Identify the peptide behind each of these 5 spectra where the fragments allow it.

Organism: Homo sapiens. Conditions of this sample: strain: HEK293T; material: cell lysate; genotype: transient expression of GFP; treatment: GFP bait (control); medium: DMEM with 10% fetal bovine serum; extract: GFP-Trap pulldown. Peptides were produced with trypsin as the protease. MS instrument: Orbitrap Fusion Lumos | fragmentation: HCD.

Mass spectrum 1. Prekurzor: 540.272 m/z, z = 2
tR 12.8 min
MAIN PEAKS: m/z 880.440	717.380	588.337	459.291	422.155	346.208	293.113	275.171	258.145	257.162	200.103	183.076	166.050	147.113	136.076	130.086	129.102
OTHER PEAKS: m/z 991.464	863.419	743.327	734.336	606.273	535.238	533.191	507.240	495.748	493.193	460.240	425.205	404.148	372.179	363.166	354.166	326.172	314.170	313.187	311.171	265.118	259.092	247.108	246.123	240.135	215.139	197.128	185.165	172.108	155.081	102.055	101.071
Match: unidentified

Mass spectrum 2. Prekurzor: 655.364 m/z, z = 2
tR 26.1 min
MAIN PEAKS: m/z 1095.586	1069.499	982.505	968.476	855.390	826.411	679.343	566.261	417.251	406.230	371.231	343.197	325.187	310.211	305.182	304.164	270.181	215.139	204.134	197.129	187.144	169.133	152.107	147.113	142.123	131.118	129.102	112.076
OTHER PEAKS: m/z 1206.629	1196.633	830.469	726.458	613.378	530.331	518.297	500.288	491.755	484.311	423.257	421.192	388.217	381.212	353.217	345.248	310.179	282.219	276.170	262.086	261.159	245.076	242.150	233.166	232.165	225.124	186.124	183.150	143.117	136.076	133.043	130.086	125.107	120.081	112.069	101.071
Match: LTLK(fo)FIC(cam)TTGK - probable
Intensity explained: 72%
Bonds covered: 10 of 10
Order taken from the database: none
Fragment annotation: 120.081 -> F immonium; 129.102 -> y1-H2O; 130.086 -> y1-NH3; 133.043 -> C(cam) immonium; 147.113 -> y1; 186.124 -> y2-H2O; 187.144 -> a2; 197.129 -> b2-H2O; 204.134 -> y2; 215.139 -> b2; 233.166 -> int FI-CO; 261.159 -> int FI; 262.086 -> int C(cam)T; 270.181 -> int LK(fo); 276.170 -> int K(fo)F-CO; 304.164 -> int K(fo)F; 305.182 -> y3; 310.211 -> b3-H2O; 353.217 -> int TLK(fo)-H2O; 371.231 -> int TLK(fo); 388.217 -> y4-H2O; 406.230 -> y4; 417.251 -> int LK(fo)F; 421.192 -> int FIC(cam); 484.311 -> b4; 491.755 -> y8²⁺; 518.297 -> int TLK(fo)F; 530.331 -> int LK(fo)FI; 566.261 -> y5; 679.343 -> y6; 726.458 -> b6-H2O; 826.411 -> y7; 982.505 -> y8; 1095.586 -> y9; 1196.633 -> y10

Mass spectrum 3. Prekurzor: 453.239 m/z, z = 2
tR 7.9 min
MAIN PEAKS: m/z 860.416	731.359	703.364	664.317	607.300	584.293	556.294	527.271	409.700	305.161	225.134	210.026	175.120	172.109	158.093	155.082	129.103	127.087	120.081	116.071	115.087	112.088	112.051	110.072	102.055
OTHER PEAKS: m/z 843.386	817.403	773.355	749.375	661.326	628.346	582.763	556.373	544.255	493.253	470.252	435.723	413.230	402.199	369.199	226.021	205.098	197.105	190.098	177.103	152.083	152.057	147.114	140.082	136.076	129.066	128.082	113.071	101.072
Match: GR(me2)GGGGGGFR - probable
Intensity explained: 54%
Bonds covered: 7 of 9
Order taken from the database: G1-R2
Fragment annotation: 112.088 -> R-NH3 immonium; 120.081 -> F immonium; 158.093 -> y1-NH3; 175.120 -> y1; 177.103 -> int GF-CO; 205.098 -> int GF; 225.134 -> b2-NH3; 305.161 -> y2-NH3; 413.230 -> b5; 470.252 -> b6; 493.253 -> y5; 527.271 -> b7; 556.294 -> a8; 584.293 -> b8; 607.300 -> y7; 664.317 -> y8; 703.364 -> a9; 731.359 -> b9

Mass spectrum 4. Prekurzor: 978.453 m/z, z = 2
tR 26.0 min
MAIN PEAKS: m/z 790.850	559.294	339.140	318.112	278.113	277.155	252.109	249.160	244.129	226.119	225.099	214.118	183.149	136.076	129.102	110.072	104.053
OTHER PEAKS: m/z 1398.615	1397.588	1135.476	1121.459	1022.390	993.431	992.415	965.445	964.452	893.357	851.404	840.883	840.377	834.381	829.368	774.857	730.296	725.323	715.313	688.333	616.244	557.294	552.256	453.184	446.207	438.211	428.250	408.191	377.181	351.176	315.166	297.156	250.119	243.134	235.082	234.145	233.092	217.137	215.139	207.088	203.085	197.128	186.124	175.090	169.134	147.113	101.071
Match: LEYNYNSHNVYIMAD(-h2o)K - possible
Fragment annotation: 104.053 -> M immonium; 110.072 -> H immonium; 129.102 -> y1-H2O; 136.076 -> Y immonium; 147.113 -> y1; 215.139 -> a2; 226.119 -> y2-H2O; 243.134 -> b2; 244.129 -> y2; 297.156 -> y3-H2O; 315.166 -> y3; 339.140 -> int NSH; 351.176 -> int HNV; 377.181 -> int NVY; 438.211 -> int SHNV; 446.207 -> y4; 453.184 -> int NSHN; 559.294 -> y5; 1135.476 -> b9

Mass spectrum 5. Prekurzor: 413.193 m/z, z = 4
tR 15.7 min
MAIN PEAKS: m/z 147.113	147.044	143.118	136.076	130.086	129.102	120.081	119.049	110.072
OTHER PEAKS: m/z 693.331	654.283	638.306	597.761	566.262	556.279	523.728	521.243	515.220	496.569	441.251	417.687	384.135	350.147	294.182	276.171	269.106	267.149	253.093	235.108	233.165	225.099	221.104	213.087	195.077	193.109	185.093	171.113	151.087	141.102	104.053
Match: YPDHMK(cam)QHDFFK - unlikely; alternatively YPDH(cam)MKQHDFFK - unlikely; alternatively YPDHM(cam)KQHDFFK - unlikely
The fragments leave the site open.
Fragment annotation, taking the likeliest candidate: 104.053 -> M immonium; 110.072 -> H immonium; 120.081 -> F immonium; 129.102 -> y1-H2O; 130.086 -> y1-NH3; 136.076 -> Y immonium; 147.113 -> y1; 185.093 -> int PD-CO; 213.087 -> int PD; 225.099 -> int DH-CO; 253.093 -> int DH; 269.106 -> int HM; 276.171 -> y2-H2O; 294.182 -> y2; 350.147 -> int PDH; 384.135 -> int DHM; 441.251 -> y3; 556.279 -> y4; 693.331 -> y5